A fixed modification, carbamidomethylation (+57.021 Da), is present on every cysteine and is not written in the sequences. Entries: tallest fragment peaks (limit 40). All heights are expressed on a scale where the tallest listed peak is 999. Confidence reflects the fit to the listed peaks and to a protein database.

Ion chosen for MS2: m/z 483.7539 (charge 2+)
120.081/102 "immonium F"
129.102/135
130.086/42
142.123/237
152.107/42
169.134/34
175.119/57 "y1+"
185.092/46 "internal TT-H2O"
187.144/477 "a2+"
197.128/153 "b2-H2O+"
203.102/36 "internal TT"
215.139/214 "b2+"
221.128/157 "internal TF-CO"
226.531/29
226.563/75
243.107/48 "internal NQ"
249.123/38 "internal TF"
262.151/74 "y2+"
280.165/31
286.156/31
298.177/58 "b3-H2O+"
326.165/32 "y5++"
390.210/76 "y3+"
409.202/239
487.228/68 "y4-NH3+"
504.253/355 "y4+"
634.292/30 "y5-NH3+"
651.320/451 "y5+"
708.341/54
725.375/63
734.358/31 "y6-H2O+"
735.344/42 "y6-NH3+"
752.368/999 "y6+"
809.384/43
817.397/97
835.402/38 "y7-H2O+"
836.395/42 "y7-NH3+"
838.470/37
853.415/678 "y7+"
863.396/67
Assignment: ITTFNQSR
Certainty: 0.99
PTMs: none | Monoisotopic mass: 965.4930 Da | Precursor mass error: +0.2 ppm | Explained intensity: 77% | Cleavages seen: 7 of 7 | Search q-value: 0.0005 | Observed mass: 965.493 Da | Residues whose order the peaks leave open: none

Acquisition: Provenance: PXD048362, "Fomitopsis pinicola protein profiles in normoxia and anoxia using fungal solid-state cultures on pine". The sample was obtained from Fomitopsis pinicola. The sample was digested using trypsin. Which instrument? Orbitrap Exploris 480.